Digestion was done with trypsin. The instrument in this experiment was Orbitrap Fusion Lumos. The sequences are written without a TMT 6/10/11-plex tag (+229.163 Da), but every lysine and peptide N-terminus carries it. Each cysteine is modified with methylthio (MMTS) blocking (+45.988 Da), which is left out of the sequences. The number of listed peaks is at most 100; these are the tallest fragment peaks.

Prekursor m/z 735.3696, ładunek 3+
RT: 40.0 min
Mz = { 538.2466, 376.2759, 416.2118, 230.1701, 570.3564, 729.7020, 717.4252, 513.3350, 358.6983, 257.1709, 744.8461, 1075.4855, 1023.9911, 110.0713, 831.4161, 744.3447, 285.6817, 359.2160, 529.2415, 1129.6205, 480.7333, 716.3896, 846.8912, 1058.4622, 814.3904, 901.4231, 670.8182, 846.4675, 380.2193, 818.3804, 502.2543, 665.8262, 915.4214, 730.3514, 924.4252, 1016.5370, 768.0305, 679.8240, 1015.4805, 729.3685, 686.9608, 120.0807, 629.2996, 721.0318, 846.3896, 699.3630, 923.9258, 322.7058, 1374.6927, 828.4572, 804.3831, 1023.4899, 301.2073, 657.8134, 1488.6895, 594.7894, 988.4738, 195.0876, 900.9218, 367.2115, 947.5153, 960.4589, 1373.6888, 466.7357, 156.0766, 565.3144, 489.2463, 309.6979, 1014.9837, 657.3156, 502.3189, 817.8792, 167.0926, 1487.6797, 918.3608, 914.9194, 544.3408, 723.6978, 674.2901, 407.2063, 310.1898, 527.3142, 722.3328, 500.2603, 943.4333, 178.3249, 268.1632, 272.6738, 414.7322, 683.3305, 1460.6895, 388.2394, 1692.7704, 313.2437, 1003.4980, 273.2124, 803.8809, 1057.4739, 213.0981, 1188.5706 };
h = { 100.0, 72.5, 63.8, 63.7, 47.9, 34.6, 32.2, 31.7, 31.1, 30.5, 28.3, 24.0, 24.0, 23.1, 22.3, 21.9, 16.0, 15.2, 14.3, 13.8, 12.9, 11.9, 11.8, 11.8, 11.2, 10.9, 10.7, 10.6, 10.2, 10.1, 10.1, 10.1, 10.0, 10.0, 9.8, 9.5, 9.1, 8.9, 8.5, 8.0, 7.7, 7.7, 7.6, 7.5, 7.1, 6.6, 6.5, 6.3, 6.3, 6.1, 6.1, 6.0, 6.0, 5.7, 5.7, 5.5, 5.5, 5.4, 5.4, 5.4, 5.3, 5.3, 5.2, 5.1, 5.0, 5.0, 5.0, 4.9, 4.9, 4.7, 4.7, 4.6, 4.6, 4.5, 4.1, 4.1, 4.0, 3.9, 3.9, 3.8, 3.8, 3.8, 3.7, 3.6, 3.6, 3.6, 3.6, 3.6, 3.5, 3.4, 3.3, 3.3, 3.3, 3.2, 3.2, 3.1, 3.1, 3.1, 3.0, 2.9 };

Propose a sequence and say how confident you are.
ASRGDDEDIS(-h2o)TEFGHK (high, 90%)

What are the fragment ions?
110.0713 = immonium H; 120.0807 = immonium F; 167.0926 = GH-CO internal; 195.0876 = GH internal; 230.1701 = cleaved tag; 257.1709 = y2 2+; 272.6738 = b3 2+; 273.2124 = a1; 285.6817 = y3 2+; 301.2073 = b1; 358.6983 = b5 2+; 359.2160 = y4 2+; 376.2759 = y1; 388.2394 = b2; 407.2063 = b6-H2O 2+; 414.7322 = y5-H2O 2+; 416.2118 = b6 2+; 480.7333 = b7 2+; 500.2603 = y7-NH3 2+; 513.3350 = y2; 527.3142 = b3-NH3; 529.2415 = b8-H2O 2+; 538.2466 = b8 2+; 544.3408 = b3; 565.3144 = y8 2+; 570.3564 = y3; 594.7894 = b9 2+; 629.2996 = b10 2+; 670.8182 = b11-H2O 2+; 679.8240 = b11 2+; 699.3630 = b5-NH3; 716.3896 = b5; 717.4252 = y4; 729.3685 = prec-H2O 3+; 729.7020 = prec-NH3 3+; 744.3447 = b12 2+; 744.8461 = b12 2+ iso1; 814.3904 = b6-NH3; 817.8792 = b13 2+; 828.4572 = y5-H2O; 831.4161 = b6; 846.3896 = b14 2+; 846.4675 = y5; 846.8912 = b14 2+ iso1; 914.9194 = b15 2+; 943.4333 = b7-NH3; 947.5153 = y6; 960.4589 = b7; 1016.5370 = y7; 1057.4739 = b8-H2O; 1058.4622 = b8-NH3; 1075.4855 = b8; 1129.6205 = y8; 1188.5706 = b9; 1373.6888 = y10; 1374.6927 = y10 iso1; 1487.6797 = b12; 1488.6895 = b12 iso1

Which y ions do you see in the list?
y1, y2, y3, y4, y5, y6, y7, y8 and y10.